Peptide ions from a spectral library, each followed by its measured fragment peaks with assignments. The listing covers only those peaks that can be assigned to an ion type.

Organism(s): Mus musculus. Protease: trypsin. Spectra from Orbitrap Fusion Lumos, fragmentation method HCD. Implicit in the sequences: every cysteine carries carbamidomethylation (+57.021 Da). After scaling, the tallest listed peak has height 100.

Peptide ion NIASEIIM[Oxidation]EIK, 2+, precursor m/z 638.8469
- 129.102:4 [y1-18]
- 147.113:5 [y1]
- 189.087:3 [int. SE-28]
- 199.181:5 [int. II-28]
- 200.140:90 [a2]
- 217.083:4 [int. SE]
- 227.175:4 [int. II]
- 228.135:30 [b2]
- 299.174:17 [b3]
- 390.171:3 [int. IM[Oxidation]E]
- 515.251:4 [b5]
- 536.281:5 [y4]
- 649.364:12 [y5]
- 762.451:13 [y6]
- 891.487:10 [y7]
- 914.531:10 [y8-64]
- 978.521:38 [y8]
- 985.564:23 [y9-64]
- 1031.541:5 [y9-18]
- 1049.560:100 [y9]
Probability correct: 99%